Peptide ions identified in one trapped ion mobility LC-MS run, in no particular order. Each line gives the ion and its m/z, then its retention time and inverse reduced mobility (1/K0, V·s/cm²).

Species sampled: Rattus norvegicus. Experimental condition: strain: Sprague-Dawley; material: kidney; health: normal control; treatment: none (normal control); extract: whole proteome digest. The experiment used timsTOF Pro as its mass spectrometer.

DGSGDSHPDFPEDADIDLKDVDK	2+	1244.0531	49.8	1.300
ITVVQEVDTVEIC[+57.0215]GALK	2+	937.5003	71.6	1.166
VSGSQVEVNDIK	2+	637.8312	21.0	0.952
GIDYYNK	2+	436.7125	15.4	0.797
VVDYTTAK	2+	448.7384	10.9	0.795
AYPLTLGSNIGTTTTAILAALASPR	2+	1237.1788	85.4	1.343
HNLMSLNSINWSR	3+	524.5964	54.2	0.863
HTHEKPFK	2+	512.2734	5.0	0.838
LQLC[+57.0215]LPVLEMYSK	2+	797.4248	80.6	1.087
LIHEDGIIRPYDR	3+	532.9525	29.5	0.906
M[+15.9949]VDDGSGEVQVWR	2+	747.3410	35.7	1.017
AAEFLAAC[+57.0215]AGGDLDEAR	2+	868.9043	49.6	1.116
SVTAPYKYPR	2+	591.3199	17.6	0.958
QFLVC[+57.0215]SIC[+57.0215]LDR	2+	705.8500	63.7	1.010
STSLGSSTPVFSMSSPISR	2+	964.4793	62.5	1.164
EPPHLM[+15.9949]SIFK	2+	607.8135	40.1	0.939
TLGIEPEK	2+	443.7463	21.5	0.820
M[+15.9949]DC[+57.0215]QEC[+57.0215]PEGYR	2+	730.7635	10.5	0.959
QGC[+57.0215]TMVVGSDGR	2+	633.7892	15.7	0.937
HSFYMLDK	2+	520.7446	30.6	0.862
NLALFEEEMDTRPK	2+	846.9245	53.6	1.166
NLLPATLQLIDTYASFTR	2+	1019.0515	83.8	1.237
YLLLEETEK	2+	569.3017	44.6	0.908
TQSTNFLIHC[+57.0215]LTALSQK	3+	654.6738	72.8	0.870
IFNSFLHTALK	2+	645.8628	54.3	0.995
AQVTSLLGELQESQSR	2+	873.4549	64.3	1.116
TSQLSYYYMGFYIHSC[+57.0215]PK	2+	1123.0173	66.6	1.341
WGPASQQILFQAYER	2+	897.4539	68.7	1.132
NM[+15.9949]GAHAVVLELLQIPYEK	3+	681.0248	78.8	0.882
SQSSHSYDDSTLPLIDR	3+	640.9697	42.1	0.877
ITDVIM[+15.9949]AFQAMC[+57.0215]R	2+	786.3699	73.8	1.048
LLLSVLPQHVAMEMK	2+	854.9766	71.5	1.197
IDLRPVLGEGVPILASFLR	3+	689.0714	84.5	0.922
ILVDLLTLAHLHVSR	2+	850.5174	78.3	1.192
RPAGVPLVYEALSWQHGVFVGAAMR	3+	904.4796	79.2	1.130
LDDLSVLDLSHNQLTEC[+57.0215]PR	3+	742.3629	66.1	0.945
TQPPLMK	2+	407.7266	17.1	0.828
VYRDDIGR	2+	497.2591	8.8	0.875
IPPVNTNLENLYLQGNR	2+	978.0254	65.9	1.185
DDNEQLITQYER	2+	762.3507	39.0	1.017
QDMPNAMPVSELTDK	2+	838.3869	50.4	1.084
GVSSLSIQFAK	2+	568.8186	48.8	0.906
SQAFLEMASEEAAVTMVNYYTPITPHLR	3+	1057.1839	81.3	1.251
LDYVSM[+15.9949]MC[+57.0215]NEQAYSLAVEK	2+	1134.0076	58.7	1.249